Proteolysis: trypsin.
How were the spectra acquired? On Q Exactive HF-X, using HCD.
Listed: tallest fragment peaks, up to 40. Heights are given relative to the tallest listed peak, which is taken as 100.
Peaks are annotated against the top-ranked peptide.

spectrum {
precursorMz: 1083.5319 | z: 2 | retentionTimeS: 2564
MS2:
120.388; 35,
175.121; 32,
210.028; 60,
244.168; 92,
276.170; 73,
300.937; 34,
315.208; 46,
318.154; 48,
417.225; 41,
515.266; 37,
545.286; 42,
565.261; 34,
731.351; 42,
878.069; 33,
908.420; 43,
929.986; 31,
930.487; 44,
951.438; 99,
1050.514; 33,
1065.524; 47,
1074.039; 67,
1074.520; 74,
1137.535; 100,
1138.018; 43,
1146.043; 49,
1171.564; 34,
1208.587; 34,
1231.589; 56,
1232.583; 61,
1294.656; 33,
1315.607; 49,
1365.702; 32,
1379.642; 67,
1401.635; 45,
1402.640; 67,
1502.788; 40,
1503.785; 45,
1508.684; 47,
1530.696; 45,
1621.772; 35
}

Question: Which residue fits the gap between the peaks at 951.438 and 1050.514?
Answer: The difference is 99.076, which corresponds to valine (V), residue mass 99.068.

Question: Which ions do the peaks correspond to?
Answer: 175.121 y1 +R, 545.286 y5, 731.351 y7 +GE, 951.438 y9 +GY, 1050.514 y10 +V, 1137.535 y11 +S, 1208.587 y12 +A, 1379.642 y14 +GN, 1508.684 y15 +E, 318.154 b3 +LGM[Oxidation], 417.225 b4 +V, 1621.772 b16, 1074.520 parent-H2O++

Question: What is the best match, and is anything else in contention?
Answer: LGM[Oxidation]VQLEGNASVGYGEQAGNR, probability 99%